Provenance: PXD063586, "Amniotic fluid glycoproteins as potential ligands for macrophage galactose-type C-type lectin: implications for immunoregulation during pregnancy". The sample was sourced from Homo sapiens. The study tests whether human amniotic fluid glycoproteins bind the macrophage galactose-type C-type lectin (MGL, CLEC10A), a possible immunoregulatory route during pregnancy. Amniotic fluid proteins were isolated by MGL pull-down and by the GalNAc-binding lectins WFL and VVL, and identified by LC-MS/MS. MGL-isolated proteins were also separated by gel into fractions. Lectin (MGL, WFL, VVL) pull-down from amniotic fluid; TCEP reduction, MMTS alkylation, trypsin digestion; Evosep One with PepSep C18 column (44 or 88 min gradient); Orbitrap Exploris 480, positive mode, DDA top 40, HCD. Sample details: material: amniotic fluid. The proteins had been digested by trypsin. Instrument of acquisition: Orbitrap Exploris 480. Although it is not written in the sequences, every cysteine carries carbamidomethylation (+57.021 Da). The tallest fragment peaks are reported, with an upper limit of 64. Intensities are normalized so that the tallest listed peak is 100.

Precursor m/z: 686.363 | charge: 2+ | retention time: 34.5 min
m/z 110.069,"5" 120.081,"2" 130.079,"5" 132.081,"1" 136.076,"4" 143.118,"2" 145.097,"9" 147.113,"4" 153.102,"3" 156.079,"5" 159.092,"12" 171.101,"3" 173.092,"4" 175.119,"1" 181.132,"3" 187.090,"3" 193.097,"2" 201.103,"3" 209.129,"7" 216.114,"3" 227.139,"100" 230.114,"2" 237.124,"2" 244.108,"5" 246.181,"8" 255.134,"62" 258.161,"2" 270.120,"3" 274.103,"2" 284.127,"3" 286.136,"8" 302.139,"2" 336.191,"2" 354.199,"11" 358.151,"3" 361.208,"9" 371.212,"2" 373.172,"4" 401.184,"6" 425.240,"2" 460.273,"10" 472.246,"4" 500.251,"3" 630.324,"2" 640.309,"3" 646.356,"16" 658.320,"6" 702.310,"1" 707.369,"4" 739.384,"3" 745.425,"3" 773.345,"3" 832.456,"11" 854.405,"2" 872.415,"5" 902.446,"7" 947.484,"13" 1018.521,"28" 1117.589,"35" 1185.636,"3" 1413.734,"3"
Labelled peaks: y1 at 147.113 | y2 at 246.181 | y3 at 361.208 | y4 at 460.273 | y5 at 646.356 | y6 at 745.425 | y7 at 832.456 | y8 at 947.484 | y9 at 1018.521 | y10 at 1117.589 | b2 at 255.134 | b3 at 354.199 | b4 at 425.240 | b2-18 at 237.124 | b3-18 at 336.191 | a2 at 227.139 | ADS internal at 274.103 | VADS internal at 373.172 | WVD internal at 401.184 | VWVD internal at 500.251 | W immonium at 159.092
Plausible peptides:
  [Delta:H(2)C(2)]-EVVADSVWVDVK	85%
Modified residues: an acetaldehyde adduct on the N-terminus
Calculated monoisotopic mass: 1370.7082 Da
Bond coverage: 10 of 11
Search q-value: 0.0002
Observed mass: 1370.711 Da
Order not fixed by the main ion series: E1-V2